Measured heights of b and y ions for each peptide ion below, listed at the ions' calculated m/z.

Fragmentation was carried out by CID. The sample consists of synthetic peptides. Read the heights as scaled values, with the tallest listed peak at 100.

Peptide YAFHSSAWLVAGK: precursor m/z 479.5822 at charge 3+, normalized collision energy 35
147.113 3 y(1)
204.134 8 y(2)
235.108 13 b(2)
244.166 11 y(5) 2+
260.121 2 b(4) 2+
275.171 30 y(3)
337.205 30 y(6) 2+
347.153 3 b(6) 2+
372.724 3 y(7) 2+
374.240 100 y(4)
382.672 16 b(7) 2+
416.240 5 y(8) 2+
459.756 4 y(9) 2+
475.711 1 b(8) 2+
487.324 52 y(5)
519.235 9 b(4)
528.285 3 y(10) 2+
532.253 58 b(9) 2+
581.788 19 b(10) 2+
601.819 61 y(11) 2+
606.267 5 b(5)
617.306 9 b(11) 2+
637.338 26 y(12) 2+
645.817 2 b(12) 2+
673.403 32 y(6)
693.299 5 b(6)
744.440 5 y(7)
764.336 28 b(7)
831.472 1 y(8)
918.504 2 y(9)
950.416 24 b(8)
1063.500 7 b(9)
1162.568 1 b(10)

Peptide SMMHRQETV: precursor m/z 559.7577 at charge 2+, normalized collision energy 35
219.080 15 b(2)
219.134 15 y(2)
244.093 1 b(4) 2+
322.144 1 b(5) 2+
348.177 1 y(3)
350.120 2 b(3)
385.201 21 y(6) 2+
386.173 6 b(6) 2+
450.694 96 b(7) 2+
450.721 96 y(7) 2+
476.235 2 y(4)
487.179 22 b(4)
501.218 100 b(8) 2+
516.242 9 y(8) 2+
632.336 30 y(5)
643.280 10 b(5)
769.395 36 y(6)
771.339 7 b(6)
900.381 33 b(7)
900.436 33 y(7)
1001.429 1 b(8)
1031.476 1 y(8)

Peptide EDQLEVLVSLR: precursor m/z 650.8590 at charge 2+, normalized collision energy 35
245.077 1 b(2)
288.203 10 y(2)
373.135 7 b(3)
375.235 100 y(3)
408.253 1 y(7) 2+
464.795 1 y(8) 2+
474.303 55 y(4)
486.219 10 b(4)
528.824 7 y(9) 2+
586.338 1 y(10) 2+
587.388 67 y(5)
615.262 12 b(5)
686.456 42 y(6)
714.330 16 b(6)
815.499 38 y(7)
827.415 23 b(7)
926.483 40 b(8)
928.583 15 y(8)
1013.515 7 b(9)
1056.641 2 y(9)
1126.599 1 b(10)
1171.668 1 y(10)

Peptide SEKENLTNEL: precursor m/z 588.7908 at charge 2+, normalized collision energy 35
217.082 8 b(2)
261.145 7 y(2)
345.177 19 b(3)
351.177 1 b(6) 2+
375.187 15 y(3)
474.219 10 b(4)
476.235 45 y(4)
480.753 1 y(8) 2+
523.243 100 b(9) 2+
545.275 2 y(9) 2+
589.319 1 y(5)
701.346 65 b(6)
703.362 6 y(6)
802.394 32 b(7)
832.405 8 y(7)
916.437 19 b(8)
960.500 20 y(8)
1045.480 10 b(9)

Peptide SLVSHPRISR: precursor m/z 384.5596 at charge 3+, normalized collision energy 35
175.119 1 y(1)
188.121 1 y(3) 2+
201.123 9 b(2)
262.151 1 y(2)
266.172 1 y(4) 2+
300.192 1 b(3)
314.698 4 y(5) 2+
375.235 1 y(3)
383.228 1 y(6) 2+
426.744 24 y(7) 2+
445.764 1 b(8) 2+
476.278 100 y(8) 2+
489.280 1 b(9) 2+
524.283 1 b(5)
531.336 1 y(4)
532.820 1 y(9) 2+
621.336 1 b(6)
628.389 1 y(5)
777.437 1 b(7)

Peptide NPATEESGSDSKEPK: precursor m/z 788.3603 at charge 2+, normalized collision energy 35
244.166 40 y(2)
283.140 11 b(3)
373.208 4 y(3)
384.188 11 b(4)
501.303 8 y(4)
513.230 15 b(5)
532.249 2 y(10) 2+
588.335 69 y(5)
642.273 21 b(6)
647.294 17 y(12) 2+
666.781 9 b(13) 2+
682.812 49 y(13) 2+
703.362 5 y(6)
729.305 17 b(7)
731.339 56 y(14) 2+
790.394 1 y(7)
847.416 66 y(8)
873.358 6 b(9)
934.448 54 y(9)
988.385 29 b(10)
1063.490 64 y(10)
1075.417 12 b(11)
1192.533 43 y(11)
1203.512 12 b(12)
1293.580 74 y(12)
1332.555 100 b(13)
1364.618 7 y(13)

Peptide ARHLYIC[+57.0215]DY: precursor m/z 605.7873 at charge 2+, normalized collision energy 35
182.081 1 y(1)
228.146 4 b(2)
239.648 1 b(4) 2+
297.108 6 y(2)
321.180 2 b(5) 2+
365.204 4 b(3)
377.722 5 b(6) 2+
457.139 46 y(3)
457.737 29 b(7) 2+
478.288 43 b(4)
492.218 1 y(7) 2+
515.250 100 b(8) 2+
570.223 19 y(4)
570.269 19 y(8) 2+
641.352 52 b(5)
733.286 16 y(5)
754.436 79 b(6)
846.370 2 y(6)
914.466 15 b(7)
983.429 7 y(7)
1029.493 4 b(8)
1139.530 1 y(8)

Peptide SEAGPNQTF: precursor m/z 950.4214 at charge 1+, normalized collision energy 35
345.140 1 b(4)
395.193 1 y(3)
442.193 1 b(5)
509.235 1 y(4)
556.236 8 b(6)
606.288 32 y(5)
663.310 57 y(6)
684.295 31 b(7)
734.347 100 y(7)
785.342 46 b(8)
863.389 1 y(8)

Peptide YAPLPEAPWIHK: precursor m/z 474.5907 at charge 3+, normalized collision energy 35
147.113 1 y(1)
199.132 1 y(3) 2+
235.108 100 b(2)
284.172 1 y(2)
332.160 2 b(3)
340.698 5 y(5) 2+
376.216 20 y(6) 2+
440.737 1 y(7) 2+
445.245 2 b(4)
489.264 42 y(8) 2+
542.297 1 b(5)
545.806 5 y(9) 2+
583.335 1 y(4)
629.851 14 y(11) 2+
638.330 1 b(11) 2+
671.340 6 b(6)
680.388 4 y(5)
742.377 2 b(7)
751.425 2 y(6)
880.468 1 y(7)
977.520 14 y(8)
1025.509 1 b(9)
1090.604 1 y(9)

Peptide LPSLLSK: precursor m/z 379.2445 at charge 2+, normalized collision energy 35
147.113 1 y(1)
211.144 13 b(2)
234.145 2 y(2)
274.176 1 y(5) 2+
298.176 1 b(3)
322.703 100 y(6) 2+
347.229 3 y(3)
411.260 1 b(4)
460.313 2 y(4)
524.344 1 b(5)
547.345 43 y(5)
611.376 1 b(6)
644.398 59 y(6)

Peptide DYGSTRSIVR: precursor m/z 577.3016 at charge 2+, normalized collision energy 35
175.119 2 y(1)
274.187 1 y(2)
279.098 1 b(2)
315.706 1 y(5) 2+
336.119 1 b(3)
366.230 1 y(6) 2+
384.170 1 b(7) 2+
387.271 1 y(3)
409.746 1 y(7) 2+
423.151 1 b(4)
438.257 1 y(8) 2+
440.712 1 b(8) 2+
474.303 2 y(4)
490.246 1 b(9) 2+
519.788 100 y(9) 2+
524.199 1 b(5)
630.405 1 y(5)
680.300 3 b(6)
731.452 1 y(6)
767.332 1 b(7)
818.484 1 y(7)
875.506 1 y(8)
880.416 2 b(8)
979.484 6 b(9)
1038.569 1 y(9)

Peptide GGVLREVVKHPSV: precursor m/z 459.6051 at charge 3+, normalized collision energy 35
205.118 6 y(2)
214.119 3 b(3)
220.119 1 y(4) 2+
242.156 1 b(5) 2+
284.166 8 y(5) 2+
302.171 55 y(3)
306.677 1 b(6) 2+
327.203 1 b(4)
333.700 5 y(6) 2+
356.211 7 b(7) 2+
383.235 14 y(7) 2+
405.745 100 b(8) 2+
439.230 4 y(4)
447.756 10 y(8) 2+
483.304 2 b(5)
525.806 9 y(9) 2+
538.322 41 b(10) 2+
567.325 14 y(5)
582.348 30 y(10) 2+
586.849 5 b(11) 2+
612.346 16 b(6)
630.365 22 b(12) 2+
631.883 17 y(11) 2+
660.393 1 y(12) 2+
666.393 16 y(6)
711.415 9 b(7)
765.462 1 y(7)
810.483 3 b(8)
894.504 1 y(8)
938.578 9 b(9)
1075.637 1 b(10)